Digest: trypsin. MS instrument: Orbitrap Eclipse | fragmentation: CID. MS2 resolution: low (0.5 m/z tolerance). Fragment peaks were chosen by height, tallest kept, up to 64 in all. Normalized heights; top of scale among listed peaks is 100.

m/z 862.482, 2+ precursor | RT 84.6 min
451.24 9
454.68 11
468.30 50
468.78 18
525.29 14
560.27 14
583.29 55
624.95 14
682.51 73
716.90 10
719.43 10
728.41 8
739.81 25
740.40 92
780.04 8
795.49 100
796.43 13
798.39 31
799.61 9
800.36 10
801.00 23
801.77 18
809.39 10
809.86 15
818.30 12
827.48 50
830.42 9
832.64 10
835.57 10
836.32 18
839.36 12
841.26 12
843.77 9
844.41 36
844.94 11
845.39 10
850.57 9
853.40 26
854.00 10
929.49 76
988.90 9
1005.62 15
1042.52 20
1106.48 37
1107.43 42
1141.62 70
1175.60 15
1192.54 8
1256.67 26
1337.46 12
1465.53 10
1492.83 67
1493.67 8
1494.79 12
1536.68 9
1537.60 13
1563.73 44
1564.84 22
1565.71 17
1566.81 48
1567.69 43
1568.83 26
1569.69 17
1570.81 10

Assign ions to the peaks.
- y(7), 719.43
- y(9) +PI, 929.49
- y(10) +L, 1042.52
- y(11) +V, 1141.62
- y(12) +D, 1256.67
- b(1) +[TMTpro]-Y, 468.30
- b(2) +D, 583.29
- b(3) +V, 682.51
- b(4) +L, 795.49
- b(6) +PI, 1005.62
- b(8) +GI, 1175.60
- b(11) +TTD, 1492.83
- prec-H2O++, 853.40
- b(4) isotope, 796.43
- b(11) isotope, 1493.67

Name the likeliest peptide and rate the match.
#1 [TMTpro]-YDVLPIGITTDGR | 99%

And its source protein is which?
D-alanine--D-alanine ligase (ddl, A0A291QGW7), residues 57 to 69.

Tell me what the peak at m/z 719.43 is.
The signal at m/z 719.43 is annotated y(7): the last 7 residues (GITTDGR), charge 1+.

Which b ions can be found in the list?
b1, b2, b3, b4, b6, b8 and b11.

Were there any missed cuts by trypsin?
Missed sites: 0.